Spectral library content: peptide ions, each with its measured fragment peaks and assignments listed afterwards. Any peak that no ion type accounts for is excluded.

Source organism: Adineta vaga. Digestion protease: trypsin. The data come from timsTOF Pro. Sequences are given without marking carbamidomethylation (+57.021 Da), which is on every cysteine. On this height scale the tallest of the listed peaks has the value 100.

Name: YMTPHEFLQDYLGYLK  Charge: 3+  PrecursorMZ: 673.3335
267.1155 24 a2
480.2817 17 y4
497.2410 14 internal YLGY
574.2679 27 b9^2
593.3672 41 y5
756.4243 48 y6
763.3860 48 y12^2
871.4604 83 y7
906.3842 21 b7
999.5183 60 y8
1019.4681 18 b8
1525.7677 93 y12
1605.8119 18 y13-NH3
1622.8287 72 y13
1723.8705 100 y14
1854.9087 58 y15
How sure: almost certain, 99%

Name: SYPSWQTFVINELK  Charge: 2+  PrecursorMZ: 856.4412
260.1948 2 y2
353.1609 2 internal PSW-H2O
371.1732 1 internal PSW
499.2299 3 internal PSWQ
503.2853 3 y4
600.2786 3 internal PSWQT
603.2564 2 b5-H2O
616.3692 6 y5
715.4338 6 y6
747.3432 2 internal PSWQTF
862.5055 7 y7
963.5512 12 y8
1091.6088 11 y9
1259.6797 2 y10-H2O
1277.6910 8 y10
1364.7129 3 y11
1443.7610 12 y12-H2O
1461.7776 100 y12
1624.8394 3 y13
How sure: almost certain, 99%

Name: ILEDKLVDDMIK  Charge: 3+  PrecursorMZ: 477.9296
244.1300 14 internal DK
330.1296 18 internal VDD
362.1041 16 internal DDM
391.2328 14 y3
475.1854 30 internal DDMI
571.3428 20 a5
594.8027 27 y10-NH3^2
599.3403 13 b5
621.2950 62 y5
659.8486 82 y11^2
702.3533 18 y6-H2O
720.3591 98 y6
833.4421 100 y7
961.5446 31 y8
1076.5671 16 y9
1077.5760 18 y9 isotope
1205.5990 50 y10
How sure: almost certain, 99%

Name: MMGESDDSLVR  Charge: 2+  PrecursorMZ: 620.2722
235.0954 5 a2
263.0892 3 b2
318.1110 1 internal MGE
320.1090 3 b3
449.1530 2 b4
474.3047 8 y4
480.2297 2 y9-H2O^2
545.7416 2 y10-H2O^2
589.3320 10 y5
611.2659 1 precursor-H2O^2
704.3576 12 y6
791.3892 42 y7
902.4297 1 y8-H2O
920.4323 13 y8
959.4412 5 y9-H2O
977.4540 100 y9
1090.4811 2 y10-H2O
1108.4950 29 y10
1239.5376 5 precursor
How sure: highly likely, 90%
Alternative assignments: MMGESDDSIVR [less likely, 10%]